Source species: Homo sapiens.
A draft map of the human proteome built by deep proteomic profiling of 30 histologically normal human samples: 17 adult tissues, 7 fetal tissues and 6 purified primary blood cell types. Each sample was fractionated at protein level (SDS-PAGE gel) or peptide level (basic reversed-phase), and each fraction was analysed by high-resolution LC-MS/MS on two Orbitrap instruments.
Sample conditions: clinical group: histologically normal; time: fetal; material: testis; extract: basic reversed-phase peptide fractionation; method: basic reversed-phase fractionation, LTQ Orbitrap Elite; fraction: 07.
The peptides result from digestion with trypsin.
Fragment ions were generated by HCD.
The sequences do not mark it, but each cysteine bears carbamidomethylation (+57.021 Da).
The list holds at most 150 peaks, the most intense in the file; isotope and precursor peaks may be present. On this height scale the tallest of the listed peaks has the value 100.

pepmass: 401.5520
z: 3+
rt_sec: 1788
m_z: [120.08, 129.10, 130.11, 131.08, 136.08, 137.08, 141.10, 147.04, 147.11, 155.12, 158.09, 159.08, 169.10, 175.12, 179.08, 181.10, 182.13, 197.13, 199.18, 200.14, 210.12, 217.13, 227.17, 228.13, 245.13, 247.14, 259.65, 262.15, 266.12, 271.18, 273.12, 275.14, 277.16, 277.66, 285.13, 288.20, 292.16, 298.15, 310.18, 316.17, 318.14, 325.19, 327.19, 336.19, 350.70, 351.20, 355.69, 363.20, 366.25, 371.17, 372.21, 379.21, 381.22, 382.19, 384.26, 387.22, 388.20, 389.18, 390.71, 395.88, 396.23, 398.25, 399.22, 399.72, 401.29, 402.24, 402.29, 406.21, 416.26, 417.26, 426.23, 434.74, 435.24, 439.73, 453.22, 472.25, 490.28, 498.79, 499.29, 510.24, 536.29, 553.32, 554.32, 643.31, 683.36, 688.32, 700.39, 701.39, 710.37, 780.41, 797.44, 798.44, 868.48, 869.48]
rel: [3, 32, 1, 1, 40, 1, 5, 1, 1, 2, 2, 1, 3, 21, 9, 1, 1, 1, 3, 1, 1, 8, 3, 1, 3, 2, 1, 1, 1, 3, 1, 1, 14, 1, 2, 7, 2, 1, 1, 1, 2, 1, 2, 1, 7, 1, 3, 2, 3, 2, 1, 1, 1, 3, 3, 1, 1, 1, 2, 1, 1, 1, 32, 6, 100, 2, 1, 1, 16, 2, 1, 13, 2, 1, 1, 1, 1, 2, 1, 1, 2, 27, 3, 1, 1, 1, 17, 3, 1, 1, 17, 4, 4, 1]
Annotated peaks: imm F at 120.08; imm Y at 136.08; imm Y+i at 137.08; internal-AP-CO at 141.10; y1-NH3 at 158.09; internal-AP at 169.10; y1 at 175.12; a1 at 179.08; internal-KA at 200.14; internal-PF-CO at 217.13; internal-PF at 245.13; internal-HQ at 266.12; y2-NH3 at 271.18; y4(2+) at 277.16; y4(2+)+i at 277.66; internal-FH at 285.13; y2 at 288.20; internal-APF at 316.17; b2-NH3 at 318.14; y5(2+) at 350.70; y5(2+)+i at 351.20; internal-HQL at 379.21; internal-PFH at 382.19; b3-H2O at 388.20; b3-NH3 at 389.18; y6-NH3(2+) at 390.71; precursor-NH3(3+) at 395.88; y3-H2O at 398.25; y6(2+) at 399.22; y6(2+)+i at 399.72; b3 at 406.21; y3 at 416.26; y3+i at 417.26; y7-NH3(2+) at 426.23; y7(2+) at 434.74; y7(2+)+i at 435.24; internal-APFH at 453.22; y8-NH3(2+) at 490.28; y8(2+) at 498.79; y8(2+)+i at 499.29; internal-PFHQ at 510.24; y4-NH3 at 536.29; y4 at 553.32; y4+i at 554.32; y5-NH3 at 683.36; y5 at 700.39; y5+i at 701.39; y6-NH3 at 780.41; y6 at 797.44; y6+i at 798.44; y7 at 868.48; y7+i at 869.48
What it could be:
1. (carb)-YKAPFHQLR	0.99
Monoisotopic mass: 1201.6356 Da; Precursor error: -1.2 ppm; Observed mass: 1201.634 Da